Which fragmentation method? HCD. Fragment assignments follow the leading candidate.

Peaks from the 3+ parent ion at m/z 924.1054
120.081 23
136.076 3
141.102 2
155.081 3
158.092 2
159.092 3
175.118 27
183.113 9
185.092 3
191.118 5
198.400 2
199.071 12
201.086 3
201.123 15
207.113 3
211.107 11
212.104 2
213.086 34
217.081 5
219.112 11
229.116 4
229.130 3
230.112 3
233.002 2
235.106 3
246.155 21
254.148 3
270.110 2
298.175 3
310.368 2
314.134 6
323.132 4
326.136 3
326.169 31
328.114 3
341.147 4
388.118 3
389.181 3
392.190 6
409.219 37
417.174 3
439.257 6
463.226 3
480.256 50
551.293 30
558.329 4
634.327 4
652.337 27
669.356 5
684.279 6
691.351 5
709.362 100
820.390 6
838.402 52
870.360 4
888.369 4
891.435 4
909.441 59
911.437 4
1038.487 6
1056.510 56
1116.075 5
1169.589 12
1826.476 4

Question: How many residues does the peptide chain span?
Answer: Length: 26 residues.

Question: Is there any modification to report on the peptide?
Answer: None.

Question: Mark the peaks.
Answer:
y1 175.12
y2 246.16
y3 409.22
y4 480.26
y5 551.29
y6 652.34
y7 709.36
y8 838.40
y9 909.44
y10 1056.51
y11 1169.59
b2 229.12
b8 888.37
y1-NH3 158.09
y2-NH3 229.13
y3-NH3 392.19
y4-NH3 463.23
y6-H2O 634.33
y7-H2O 691.35
y8-H2O 820.39
y9-H2O 891.44
y10-H2O 1038.49
b2-H2O 211.11
b7-H2O 684.28
b8-H2O 870.36
a2 201.12
PD-CO internal 185.09
FA-CO internal 191.12
ES-H2O internal 199.07
EA internal 201.09
AY-CO internal 207.11
GTA-H2O internal 212.10
PD internal 213.09
ES internal 217.08
FA internal 219.11
GTA internal 230.11
AY internal 235.11
VTP internal 298.18
TPD internal 314.13
PDL internal 326.17
GMVT internal 389.18
PDLL internal 439.26
F immonium 120.08
Y immonium 136.08
W immonium 159.09

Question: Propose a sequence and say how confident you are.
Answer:
- EVESEAGWGMVTPDLLFAEGTAAYAR (prob. 0.99)

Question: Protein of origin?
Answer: Prolyl 3-hydroxylase 1 (P3H1, Q32P28), residues 23 to 48.

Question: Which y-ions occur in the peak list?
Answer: y1, y2, y3, y4, y5, y6, y7, y8, y9, y10 and y11.